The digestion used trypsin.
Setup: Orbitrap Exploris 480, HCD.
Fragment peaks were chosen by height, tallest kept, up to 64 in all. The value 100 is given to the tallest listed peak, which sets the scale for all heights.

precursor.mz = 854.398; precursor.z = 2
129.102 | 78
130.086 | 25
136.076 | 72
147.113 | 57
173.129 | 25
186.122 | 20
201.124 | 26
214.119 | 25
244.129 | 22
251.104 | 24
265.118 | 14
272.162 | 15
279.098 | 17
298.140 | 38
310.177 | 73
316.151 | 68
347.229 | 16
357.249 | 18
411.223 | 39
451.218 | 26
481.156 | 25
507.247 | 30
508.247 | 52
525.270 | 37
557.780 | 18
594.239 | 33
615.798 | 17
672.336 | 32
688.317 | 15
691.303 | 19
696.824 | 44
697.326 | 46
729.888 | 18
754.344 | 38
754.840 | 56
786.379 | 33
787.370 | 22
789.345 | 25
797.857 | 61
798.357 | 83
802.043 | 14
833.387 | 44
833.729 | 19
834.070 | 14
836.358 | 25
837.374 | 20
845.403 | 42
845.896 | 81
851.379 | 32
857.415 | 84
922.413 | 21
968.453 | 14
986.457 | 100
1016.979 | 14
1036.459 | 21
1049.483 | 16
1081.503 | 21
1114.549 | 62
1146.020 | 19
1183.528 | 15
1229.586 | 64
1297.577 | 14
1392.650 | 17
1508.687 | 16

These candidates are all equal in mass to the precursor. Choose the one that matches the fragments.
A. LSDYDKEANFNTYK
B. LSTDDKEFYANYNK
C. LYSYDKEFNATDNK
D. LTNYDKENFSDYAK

Chosen: A (LSDYDKEANFNTYK). Count of matched b and y ions: 23 for A, 4 for B, 2 for C and 2 for D.

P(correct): 0.99
Peaks accounted for: y8 986.457; y7 857.415; y13^2 isotope 798.357; prec-NH3^2 845.896; y1-H2O 129.102; y2 310.177; Y immonium 136.076; b3 316.151; y10 1229.586; y9 1114.549; y13^2 797.857; y1 147.113; y12^2 isotope 754.840; y4-NH3 508.247; y11^2 isotope 697.326; y11^2 696.824; prec-H2O^2 845.403; y3 411.223; y12^2 754.344; b3-H2O 298.140; y4 525.270; y6 786.379; b5 594.239; y5 672.336; b7 851.379; b2 201.124; y13-NH3^2 789.345; a2 173.129; int SDYD 481.156; y1-NH3 130.086; int DY-CO 251.104; int DK 244.129; b9 1036.459; b8 922.413; b12-NH3^2 691.303; y9^2 557.780; int DY 279.098; y11 1392.650; b10 1183.528; y11-NH3^2 688.317; y8-H2O 968.453; b11 1297.577; int TY 265.118